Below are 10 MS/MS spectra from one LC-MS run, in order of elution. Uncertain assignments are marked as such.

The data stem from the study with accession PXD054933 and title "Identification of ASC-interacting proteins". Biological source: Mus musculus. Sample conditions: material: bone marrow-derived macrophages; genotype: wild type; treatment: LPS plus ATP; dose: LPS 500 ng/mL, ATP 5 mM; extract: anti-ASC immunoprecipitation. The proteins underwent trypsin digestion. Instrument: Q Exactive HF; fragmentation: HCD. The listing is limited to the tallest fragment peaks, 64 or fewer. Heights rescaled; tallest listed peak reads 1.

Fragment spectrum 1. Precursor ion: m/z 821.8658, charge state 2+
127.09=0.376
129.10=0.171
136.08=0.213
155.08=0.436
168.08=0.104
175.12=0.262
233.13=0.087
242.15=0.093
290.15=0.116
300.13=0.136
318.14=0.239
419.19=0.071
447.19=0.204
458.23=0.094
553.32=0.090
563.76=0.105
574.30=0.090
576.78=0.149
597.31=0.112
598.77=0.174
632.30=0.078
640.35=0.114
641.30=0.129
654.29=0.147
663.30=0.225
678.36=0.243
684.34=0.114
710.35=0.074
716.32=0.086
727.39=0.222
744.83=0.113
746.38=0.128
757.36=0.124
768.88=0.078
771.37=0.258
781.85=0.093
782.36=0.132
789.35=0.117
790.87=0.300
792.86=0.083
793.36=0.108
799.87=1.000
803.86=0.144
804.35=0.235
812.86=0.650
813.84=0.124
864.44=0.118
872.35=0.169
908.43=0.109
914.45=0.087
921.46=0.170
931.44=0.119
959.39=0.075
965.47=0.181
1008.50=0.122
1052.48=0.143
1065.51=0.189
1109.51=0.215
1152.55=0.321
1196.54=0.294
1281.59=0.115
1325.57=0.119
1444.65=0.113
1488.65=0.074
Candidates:
1) GPYESGSS(+27.99)HSSGLGHR [0.25]
2) GPYESGSSHS(+27.99)SGLGHR [0.25]
3) GPYESGSSHSS(+27.99)GLGHR [0.25]
4) something else [0.25]
Too few site-determining ions to place the modification firmly.
Ion assignments, assuming the first: p-H2O++ (812.86); b2 (155.08); a2 (127.09); y12 (1196.54); y1 (175.12); b3 (318.14); y13++ (663.30); y11 (1109.51); imm(Y) (136.08); b4 (447.19); y9 (965.47); y12++ (598.77); y13-H2O++ (654.29); y10 (1052.48); b3-H2O (300.13); y13 (1325.57); a3 (290.15); y14++ (744.83); y15++ (793.36); y14 (1488.65); a4 (419.19)

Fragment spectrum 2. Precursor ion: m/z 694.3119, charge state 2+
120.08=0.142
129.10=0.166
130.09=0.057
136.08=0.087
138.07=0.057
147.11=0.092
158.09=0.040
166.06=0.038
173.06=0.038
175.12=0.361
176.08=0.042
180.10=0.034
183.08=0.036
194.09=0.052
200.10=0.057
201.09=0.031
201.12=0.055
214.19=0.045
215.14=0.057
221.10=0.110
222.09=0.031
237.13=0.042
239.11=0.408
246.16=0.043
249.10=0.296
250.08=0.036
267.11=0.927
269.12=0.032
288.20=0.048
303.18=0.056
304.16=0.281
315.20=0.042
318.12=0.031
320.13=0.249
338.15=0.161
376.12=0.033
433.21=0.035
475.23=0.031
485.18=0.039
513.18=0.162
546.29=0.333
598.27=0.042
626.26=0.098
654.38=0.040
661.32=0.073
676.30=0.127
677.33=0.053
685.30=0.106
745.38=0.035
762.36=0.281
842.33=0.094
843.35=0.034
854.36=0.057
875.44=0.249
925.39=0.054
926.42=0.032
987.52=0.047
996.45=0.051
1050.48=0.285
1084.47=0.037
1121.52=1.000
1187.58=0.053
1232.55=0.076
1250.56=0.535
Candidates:
1) HEAM(+15.99)IT(+27.99)DLEER [0.25]
2) something else [0.75]
Ion assignments: y9 (1121.52); b2 (267.11); y10 (1250.56); a2 (239.11); y1 (175.12); y4 (546.29); b2-H2O (249.10); y8 (1050.48); y2 (304.16); b3-H2O (320.13); b3 (338.15); p-H2O++ (685.30); b7 (842.33); y10-H2O (1232.55); y5 (661.32); b5 (598.27); y1-NH3 (158.09); b4 (485.18); b9 (1084.47); internal EA-H2O (183.08); y3 (433.21); internal EA (201.09)

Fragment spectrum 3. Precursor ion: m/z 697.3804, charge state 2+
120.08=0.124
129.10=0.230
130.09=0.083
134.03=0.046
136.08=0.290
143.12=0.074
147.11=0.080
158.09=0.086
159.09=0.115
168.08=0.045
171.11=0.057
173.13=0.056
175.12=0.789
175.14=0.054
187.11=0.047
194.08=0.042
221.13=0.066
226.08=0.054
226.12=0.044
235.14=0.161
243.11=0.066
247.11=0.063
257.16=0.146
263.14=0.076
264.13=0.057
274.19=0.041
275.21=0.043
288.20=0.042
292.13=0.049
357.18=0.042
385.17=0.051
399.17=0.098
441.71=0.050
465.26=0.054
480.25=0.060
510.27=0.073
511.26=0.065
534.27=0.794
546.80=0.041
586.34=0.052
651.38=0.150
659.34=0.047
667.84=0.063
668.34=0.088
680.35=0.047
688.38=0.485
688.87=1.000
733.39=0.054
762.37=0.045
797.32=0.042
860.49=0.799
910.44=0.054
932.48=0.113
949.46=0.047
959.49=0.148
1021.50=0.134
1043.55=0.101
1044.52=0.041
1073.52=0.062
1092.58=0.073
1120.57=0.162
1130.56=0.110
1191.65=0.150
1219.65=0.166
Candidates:
1) QYK[+42.0470]GIIDC[+58.0055]VVR [0.40]
2) something else [0.60]
Ion assignments: p-NH3++ (688.87); b7 (860.49); y4 (534.27); y1 (175.12); p-H2O++ (688.38); imm(Y) (136.08); b10 (1219.65); b9 (1120.57); a10 (1191.65); y2-NH3 (257.16); b8 (1021.50); y8 (932.48); y1-NH3 (158.09); internal GI-CO (143.12); a9 (1092.58); b8++ (511.26); a2 (264.13); internal GI (171.11); b2 (292.13); y2 (274.19)

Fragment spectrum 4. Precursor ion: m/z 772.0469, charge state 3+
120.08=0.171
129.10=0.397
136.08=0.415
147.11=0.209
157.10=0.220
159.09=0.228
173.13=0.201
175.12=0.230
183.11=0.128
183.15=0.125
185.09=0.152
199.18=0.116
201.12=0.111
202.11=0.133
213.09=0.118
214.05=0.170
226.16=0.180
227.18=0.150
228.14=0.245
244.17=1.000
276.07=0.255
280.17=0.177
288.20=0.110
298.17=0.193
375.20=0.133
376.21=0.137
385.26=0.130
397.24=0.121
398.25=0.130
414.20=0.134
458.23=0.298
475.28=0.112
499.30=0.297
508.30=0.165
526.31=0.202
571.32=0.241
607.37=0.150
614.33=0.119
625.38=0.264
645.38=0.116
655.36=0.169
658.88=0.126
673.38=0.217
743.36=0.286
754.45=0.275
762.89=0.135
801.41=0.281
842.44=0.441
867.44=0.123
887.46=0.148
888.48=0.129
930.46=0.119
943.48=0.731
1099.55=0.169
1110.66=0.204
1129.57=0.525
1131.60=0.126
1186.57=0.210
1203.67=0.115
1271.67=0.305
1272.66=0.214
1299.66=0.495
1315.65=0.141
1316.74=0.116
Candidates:
1) LGADGAGSTESLGGPLETELPEGR picked at isotope +1 [0.85]
2) something else [0.15]
Ion assignments: y4 (458.23); y7 (801.41); y5 (571.32); y1 (175.12); b5 (414.20); y8 (930.46)

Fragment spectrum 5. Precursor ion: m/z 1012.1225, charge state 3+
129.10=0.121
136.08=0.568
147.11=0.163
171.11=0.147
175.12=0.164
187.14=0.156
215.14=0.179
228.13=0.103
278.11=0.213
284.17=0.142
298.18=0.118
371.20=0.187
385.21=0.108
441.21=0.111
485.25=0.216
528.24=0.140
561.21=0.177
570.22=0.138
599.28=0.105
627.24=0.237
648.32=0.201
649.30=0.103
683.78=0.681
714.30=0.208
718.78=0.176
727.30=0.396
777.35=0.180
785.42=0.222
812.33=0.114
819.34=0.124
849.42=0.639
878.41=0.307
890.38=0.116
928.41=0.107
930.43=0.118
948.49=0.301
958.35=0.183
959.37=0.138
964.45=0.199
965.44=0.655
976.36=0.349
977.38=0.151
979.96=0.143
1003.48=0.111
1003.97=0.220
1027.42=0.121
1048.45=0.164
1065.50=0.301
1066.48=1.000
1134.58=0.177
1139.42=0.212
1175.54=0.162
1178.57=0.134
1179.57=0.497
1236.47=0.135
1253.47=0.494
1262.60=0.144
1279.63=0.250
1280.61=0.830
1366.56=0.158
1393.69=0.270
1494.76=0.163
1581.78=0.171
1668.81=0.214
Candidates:
1) TPQNSADC[+58.0055]TYNLSSTLTLTSTQ[+0.9840]YNSHK [0.65]
2) PTQNSADC[+58.0055]TYNLSSTLTLTSTQ[+0.9840]YNSHK [0.15]
3) TPQNSADC[+58.0055]TYNLSSTLTLTSTQYN[+0.9840]SHK [0.05]
Ion assignments, assuming the first: y9 (1066.48); y11 (1280.61); y8 (965.44); imm(Y) (136.08); y10 (1179.57); b11 (1253.47); b9 (976.36); y7 (878.41); y17++ (948.49); y12 (1393.69); y4 (485.25); y15 (1668.81); internal YN (278.11); b10 (1139.42); b7 (714.30); y5 (648.32); y3 (371.20); b9-H2O (958.35); y6 (777.35); internal TL (215.14); y14 (1581.78); y9-H2O (1048.45); y13 (1494.76); y1 (147.11); b12 (1366.56); internal TL-CO (187.14); a2 (171.11); y11-H2O (1262.60); y2 (284.17); b5 (528.24); b11-NH3 (1236.47); y1-H2O (129.10); b4 (441.21); b6 (599.28); internal NL (228.13)

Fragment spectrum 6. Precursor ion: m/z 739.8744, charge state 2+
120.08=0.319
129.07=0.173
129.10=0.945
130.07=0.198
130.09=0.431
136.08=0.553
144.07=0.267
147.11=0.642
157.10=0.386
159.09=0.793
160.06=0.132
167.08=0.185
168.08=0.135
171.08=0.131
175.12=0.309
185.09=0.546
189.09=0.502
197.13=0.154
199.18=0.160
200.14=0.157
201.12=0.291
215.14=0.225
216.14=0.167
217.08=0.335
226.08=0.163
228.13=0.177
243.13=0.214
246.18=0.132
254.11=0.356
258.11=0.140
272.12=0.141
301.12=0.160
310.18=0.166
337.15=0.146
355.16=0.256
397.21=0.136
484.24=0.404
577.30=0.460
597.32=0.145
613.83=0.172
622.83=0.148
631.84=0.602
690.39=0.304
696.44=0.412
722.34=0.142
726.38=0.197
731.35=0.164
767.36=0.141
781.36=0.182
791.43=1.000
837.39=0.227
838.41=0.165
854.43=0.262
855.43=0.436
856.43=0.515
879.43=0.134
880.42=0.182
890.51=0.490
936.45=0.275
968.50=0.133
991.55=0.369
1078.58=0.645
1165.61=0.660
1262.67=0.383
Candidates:
1) DTPSSTVTLGC[+58.0055]LVK [0.90]
Ion assignments: y7 (791.43); y1-H2O (129.10); y11 (1165.61); y10 (1078.58); y1 (147.11); y12++ (631.84); a2 (189.09); y8 (890.51); y5 (577.30); y1-NH3 (130.09); y12 (1262.67); y9 (991.55); internal PSS-H2O (254.11); b2 (217.08); y6 (690.39); y12-H2O++ (622.83); internal PSS (272.12); y2 (246.18)

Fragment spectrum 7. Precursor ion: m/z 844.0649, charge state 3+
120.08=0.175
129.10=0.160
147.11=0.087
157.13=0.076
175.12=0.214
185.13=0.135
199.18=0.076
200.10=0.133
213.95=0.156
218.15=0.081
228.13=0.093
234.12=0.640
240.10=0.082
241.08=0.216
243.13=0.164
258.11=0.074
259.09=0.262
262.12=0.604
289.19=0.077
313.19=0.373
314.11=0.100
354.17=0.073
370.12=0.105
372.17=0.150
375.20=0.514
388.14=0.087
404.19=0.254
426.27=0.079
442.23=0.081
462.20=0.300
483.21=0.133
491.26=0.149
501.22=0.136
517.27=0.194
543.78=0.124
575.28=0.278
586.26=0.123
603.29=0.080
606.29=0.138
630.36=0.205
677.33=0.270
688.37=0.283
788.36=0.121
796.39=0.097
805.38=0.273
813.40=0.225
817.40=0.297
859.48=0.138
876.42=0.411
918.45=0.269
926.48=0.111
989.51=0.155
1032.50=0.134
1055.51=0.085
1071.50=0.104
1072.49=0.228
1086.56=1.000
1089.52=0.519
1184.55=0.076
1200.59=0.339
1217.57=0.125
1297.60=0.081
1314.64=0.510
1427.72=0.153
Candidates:
1) IAQLEEELEEEQS(-18.01)NM(+15.99)ELLNDR [0.45]
2) IAQLEEELEEEQSNM(+15.99)E(-18.01)LLNDR [0.45]
Too few site-determining ions to place the modification firmly.
Ion assignments, assuming the first: b3 (313.19); y3 (404.19); b7 (813.40); y1 (175.12); y5 (630.36); y4 (517.27); internal LEE (372.17); internal LEEE (501.22); b2 (185.13); y10 (1217.57); b8 (926.48); internal EEE-H2O (370.12); y9-H2O (1071.50); internal EEE (388.14); internal AQLE (442.23); b4 (426.27); a2 (157.13); internal LEE-H2O (354.17)

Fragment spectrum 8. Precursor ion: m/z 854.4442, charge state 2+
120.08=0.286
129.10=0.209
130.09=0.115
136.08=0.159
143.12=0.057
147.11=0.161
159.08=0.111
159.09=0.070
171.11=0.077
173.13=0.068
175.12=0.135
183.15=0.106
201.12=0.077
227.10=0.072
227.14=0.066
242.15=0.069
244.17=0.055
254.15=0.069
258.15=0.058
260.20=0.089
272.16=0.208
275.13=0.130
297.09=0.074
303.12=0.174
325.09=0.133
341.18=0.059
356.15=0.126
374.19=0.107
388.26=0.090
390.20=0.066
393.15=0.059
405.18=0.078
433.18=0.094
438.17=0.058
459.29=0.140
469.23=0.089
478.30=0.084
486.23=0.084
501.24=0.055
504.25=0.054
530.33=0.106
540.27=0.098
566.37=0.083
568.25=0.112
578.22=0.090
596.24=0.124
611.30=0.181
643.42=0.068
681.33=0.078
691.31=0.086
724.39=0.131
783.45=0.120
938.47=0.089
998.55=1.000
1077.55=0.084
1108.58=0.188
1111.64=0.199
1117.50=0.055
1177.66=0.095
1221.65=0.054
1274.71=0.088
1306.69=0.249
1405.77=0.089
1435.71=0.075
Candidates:
1) TGLC[+58.0055]YLPEELAALQK picked at isotope +1 [0.90]
Ion assignments: y9 (998.55); y1-H2O (129.10); b3 (272.16); y10 (1111.64); internal PEELAA (611.30); y1 (147.11); imm(Y) (136.08); y4 (459.29); internal C[+58.0055]Y (325.09); internal PEE (356.15); b5 (596.24); y1-NH3 (130.09); a5 (568.25); b2 (159.08); y5 (530.33); internal PEELA (540.27); b4 (433.18); b5-H2O (578.22); y3 (388.26); internal LPEE (469.23); y11 (1274.71); b6-H2O (691.31); a4 (405.18); internal GL (171.11); y12 (1435.71); internal C[+58.0055]Y-CO (297.09); internal PE (227.10); b3-H2O (254.15); internal LQ (242.15); y6 (643.42); internal LC[+58.0055]Y (438.17); y2-NH3 (258.15); internal GL-CO (143.12); a3 (244.17)

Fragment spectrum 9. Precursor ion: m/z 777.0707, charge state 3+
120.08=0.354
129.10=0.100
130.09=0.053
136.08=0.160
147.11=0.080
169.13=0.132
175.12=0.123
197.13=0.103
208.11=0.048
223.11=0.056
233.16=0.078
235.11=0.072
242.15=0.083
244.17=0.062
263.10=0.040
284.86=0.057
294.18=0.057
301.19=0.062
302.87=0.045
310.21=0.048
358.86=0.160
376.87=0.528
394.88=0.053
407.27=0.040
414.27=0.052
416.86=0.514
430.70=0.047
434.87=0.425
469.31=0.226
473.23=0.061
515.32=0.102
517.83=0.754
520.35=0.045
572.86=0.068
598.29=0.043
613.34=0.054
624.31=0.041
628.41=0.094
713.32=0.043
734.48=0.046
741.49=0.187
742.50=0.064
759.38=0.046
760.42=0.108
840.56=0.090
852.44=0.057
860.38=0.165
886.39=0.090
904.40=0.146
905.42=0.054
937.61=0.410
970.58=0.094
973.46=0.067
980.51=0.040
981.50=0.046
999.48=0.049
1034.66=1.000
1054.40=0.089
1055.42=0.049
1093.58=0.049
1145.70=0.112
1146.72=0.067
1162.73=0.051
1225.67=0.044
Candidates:
1) TC[+58.0055]EK[+58.0055]DVDFIQPPVLLTLGPK [0.35]
2) something else [0.65]
Ion assignments: y10 (1034.66); y10++ (517.83); y9 (937.61); imm(F) (120.08); y9++ (469.31); y7 (741.49); internal PV-CO (169.13); y11-NH3 (1145.70); internal PV (197.13); y5 (515.32); y1-H2O (129.10); y6 (628.41); y8 (840.56); b8 (1054.40); internal IQ (242.15); y1 (147.11); internal DF-CO (235.11); y11-H2O++ (572.86); y3 (301.19); y2 (244.17); internal PPV (294.18); y1-NH3 (130.09); y4 (414.27); y11 (1162.73); internal PVL (310.21); internal PPVLL (520.35); internal PPVL (407.27); internal DF (263.10)

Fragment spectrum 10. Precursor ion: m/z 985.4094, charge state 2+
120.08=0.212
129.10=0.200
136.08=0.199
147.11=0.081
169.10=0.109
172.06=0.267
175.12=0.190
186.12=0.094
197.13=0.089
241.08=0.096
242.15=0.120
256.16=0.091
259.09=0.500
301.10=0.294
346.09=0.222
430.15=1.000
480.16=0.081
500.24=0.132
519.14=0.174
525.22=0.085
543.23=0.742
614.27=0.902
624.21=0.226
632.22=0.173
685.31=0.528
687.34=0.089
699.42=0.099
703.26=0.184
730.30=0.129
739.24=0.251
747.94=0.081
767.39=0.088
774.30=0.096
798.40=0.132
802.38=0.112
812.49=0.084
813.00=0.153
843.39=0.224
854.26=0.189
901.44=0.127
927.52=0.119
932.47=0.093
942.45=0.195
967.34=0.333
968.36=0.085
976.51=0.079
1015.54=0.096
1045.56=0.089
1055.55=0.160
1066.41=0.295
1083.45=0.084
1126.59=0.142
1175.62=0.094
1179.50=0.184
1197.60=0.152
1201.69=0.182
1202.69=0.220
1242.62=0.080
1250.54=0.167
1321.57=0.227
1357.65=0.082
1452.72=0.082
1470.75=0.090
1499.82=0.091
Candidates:
1) [+42.0106]-MDDDIAALVVDNGSGM[+15.9949]C[+58.0055]K [0.40]
2) something else [0.60]
Ion assignments: y9-NH3 (967.34); y10-NH3 (1066.41); y13-NH3 (1321.57); y1-H2O (129.10); b6 (703.26); y11-NH3 (1179.50); b4 (519.14); b5 (632.22); y12-NH3 (1250.54); b7 (774.30); y10 (1083.45); y1 (147.11)